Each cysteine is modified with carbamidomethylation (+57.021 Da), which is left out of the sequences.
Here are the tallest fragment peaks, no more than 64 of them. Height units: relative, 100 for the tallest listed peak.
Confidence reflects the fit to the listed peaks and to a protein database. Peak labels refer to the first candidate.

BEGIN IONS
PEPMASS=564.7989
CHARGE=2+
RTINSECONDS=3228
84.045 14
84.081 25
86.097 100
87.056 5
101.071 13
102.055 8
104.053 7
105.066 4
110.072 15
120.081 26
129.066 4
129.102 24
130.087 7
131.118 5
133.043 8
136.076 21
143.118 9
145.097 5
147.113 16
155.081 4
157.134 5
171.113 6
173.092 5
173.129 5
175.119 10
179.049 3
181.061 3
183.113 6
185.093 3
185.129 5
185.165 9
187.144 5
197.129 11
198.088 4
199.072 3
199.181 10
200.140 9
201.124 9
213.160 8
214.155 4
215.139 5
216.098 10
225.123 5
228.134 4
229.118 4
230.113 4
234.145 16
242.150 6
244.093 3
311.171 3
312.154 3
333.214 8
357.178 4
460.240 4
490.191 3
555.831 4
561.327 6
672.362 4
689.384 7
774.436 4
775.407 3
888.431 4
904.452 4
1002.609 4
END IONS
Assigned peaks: 86.097: immonium L/I | 84.081: immonium K-NH3 | 129.102: y(1)-H2O | 147.113: y(1) | 234.145: y(2) | 84.045: a(1) | 101.071: immonium Q | 197.129: a(2) | 333.214: y(3) | 130.087: y(1)-NH3 | 689.384: y(6) | 561.327: y(5) | 225.123: b(2) | 672.362: y(6)-NH3 | 357.178: int. QDI | 312.154: b(3)
Candidate: [Gln->pyro-Glu]-QISQQDIVSK
Match confidence: 99%
Modified residues: cyclisation to pyroglutamate on the N-terminus
Elemental formula: C48H81N13O18
Calculated mass: 1127.5823 Da
Share of listed intensity explained: 47%
Bond coverage: 7 of 9
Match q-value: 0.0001
Protein match: Coiled-coil protein (GL50803_00113677, A0A644F1V6)
Protein positions: 825-834
Measured neutral mass: 1127.583 Da
Residues the ladder does not order: Q1-I2, D6-I7

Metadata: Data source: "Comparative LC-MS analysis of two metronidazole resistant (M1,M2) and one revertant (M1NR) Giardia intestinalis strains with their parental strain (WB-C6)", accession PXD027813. This one is from Giardia lamblia ATCC 50803. Sample details: material: trophozoite cells; medium: TYI-S-33; strain: WB-C6; genotype: parental, metronidazole sensitive. Digestion was done with trypsin. Peptides were fragmented with HCD and the spectra were recorded on Q Exactive Plus.